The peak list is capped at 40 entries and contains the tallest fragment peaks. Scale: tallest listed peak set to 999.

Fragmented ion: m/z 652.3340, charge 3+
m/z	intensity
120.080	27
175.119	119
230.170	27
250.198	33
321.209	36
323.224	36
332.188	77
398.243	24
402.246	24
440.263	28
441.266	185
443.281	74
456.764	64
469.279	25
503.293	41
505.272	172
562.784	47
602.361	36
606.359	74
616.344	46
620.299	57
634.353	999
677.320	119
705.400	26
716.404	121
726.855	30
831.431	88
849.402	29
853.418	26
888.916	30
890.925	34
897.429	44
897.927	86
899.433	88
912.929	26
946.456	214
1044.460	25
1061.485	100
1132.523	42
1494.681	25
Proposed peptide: (tmtpro)-RFNTAN(deam)DDNVTQVR
Probability: 0.99
Mods: a TMTpro tag on the N-terminus and deamidation on N6 | Molecular formula: C75[13C]7H132N24[15N]2O29 | Precursor mass error: -1.4 ppm | Matched intensity: 39% | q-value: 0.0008 | Protein match: Catalase (CAT, P04040) | Protein positions: 431-444 | Precursor neutral mass: 1953.980 Da | Residues the ladder does not order: F2-T4, Q12-V13
Fragment ions:
imm F	120.080
y(1)	175.119
y(3)	402.246
y(4)	503.293
b(6)²⁺	505.272
b(7)²⁺	562.784
y(5)	602.361
b(8)²⁺	620.299
b(9)²⁺	677.320
b(3)-NH3	705.400
y(6)	716.404
b(10)²⁺	726.855
y(7)	831.431
y(8)	946.456
y(9)-NH3	1044.460
y(9)	1061.485
y(10)	1132.523
y(13)	1494.681

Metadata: The sample material stems from Homo sapiens. Proteins were digested with trypsin. MS/MS on Orbitrap Exploris 480, fragmentation by HCD.